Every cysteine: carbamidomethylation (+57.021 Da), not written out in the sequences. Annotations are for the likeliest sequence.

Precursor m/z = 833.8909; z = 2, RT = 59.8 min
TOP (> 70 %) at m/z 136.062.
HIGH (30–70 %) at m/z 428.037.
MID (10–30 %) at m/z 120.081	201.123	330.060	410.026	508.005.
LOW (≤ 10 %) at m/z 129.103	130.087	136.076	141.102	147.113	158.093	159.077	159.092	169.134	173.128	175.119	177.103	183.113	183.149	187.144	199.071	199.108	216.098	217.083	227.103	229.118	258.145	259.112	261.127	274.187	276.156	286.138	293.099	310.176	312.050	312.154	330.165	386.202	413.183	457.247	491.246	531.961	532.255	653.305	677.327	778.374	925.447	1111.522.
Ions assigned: 147.113 is y1 +K, 276.156 is y2 +E, 491.246 is y4 +SQ, 677.327 is y5 +W, 778.374 is y6 +T, 925.447 is y7 +F, 1111.522 is y8 +W, 201.123 is b2 +LS, 330.165 is b3 +E, 129.103 is y1-H2O, 130.087 is y1-NH3, 258.145 is y2-H2O, 386.202 is y3-H2O, 183.113 is b2-H2O, 312.154 is b3-H2O, 173.128 is a2, 413.183 is PEW internal, 120.081 is immonium F, 159.092 is immonium W
Possible sequences:
- LSEPEWFTWSQEK | confident, 99%
Precursor mass error: -0.1 ppm
Bond coverage: 9 of 12
Precursor neutral mass: 1665.767 Da

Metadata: Digestion was done with trypsin.